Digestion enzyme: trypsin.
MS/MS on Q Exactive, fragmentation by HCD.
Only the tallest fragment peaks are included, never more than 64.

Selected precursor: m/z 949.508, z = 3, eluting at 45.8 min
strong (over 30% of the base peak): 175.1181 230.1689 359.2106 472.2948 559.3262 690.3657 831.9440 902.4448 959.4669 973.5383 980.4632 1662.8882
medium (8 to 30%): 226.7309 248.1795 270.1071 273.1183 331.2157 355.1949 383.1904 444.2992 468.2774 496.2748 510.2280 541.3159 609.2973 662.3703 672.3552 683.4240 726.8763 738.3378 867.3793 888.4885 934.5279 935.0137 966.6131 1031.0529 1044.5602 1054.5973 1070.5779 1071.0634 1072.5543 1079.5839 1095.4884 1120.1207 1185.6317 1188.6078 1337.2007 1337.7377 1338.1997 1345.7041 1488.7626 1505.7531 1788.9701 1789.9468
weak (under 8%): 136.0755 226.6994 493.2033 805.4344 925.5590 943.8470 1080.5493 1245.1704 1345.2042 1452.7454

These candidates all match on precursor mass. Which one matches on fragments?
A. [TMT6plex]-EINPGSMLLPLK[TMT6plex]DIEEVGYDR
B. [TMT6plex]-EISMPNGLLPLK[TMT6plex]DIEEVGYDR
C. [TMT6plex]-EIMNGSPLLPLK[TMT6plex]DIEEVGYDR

Best fit: B

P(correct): 90%
Annotation: 136.0755 (immonium Y), 175.1181 (y1), 230.1689 (intact tag), 273.1183 (y2-NH3), 331.2157 (a1), 359.2106 (b1), 444.2992 (a2), 472.2948 (b2), 493.2033 (y4-NH3), 510.2280 (y4), 541.3159 (b3-H2O), 559.3262 (b3), 609.2973 (y5), 662.3703 (a4), 672.3552 (b4-H2O), 683.4240 (int. PLK[TMT6plex]D), 690.3657 (b4), 726.8763 (y10^2), 738.3378 (y6), 831.9440 (y12^2), 867.3793 (y7), 888.4885 (y13^2), 925.5590 (int. PLK[TMT6plex]DIE), 973.5383 (y15^2), 980.4632 (y8), 1070.5779 (y17-NH3^2), 1071.0634 (y17-NH3^2 M+1), 1095.4884 (y9), 1452.7454 (y10), 1662.8882 (y12)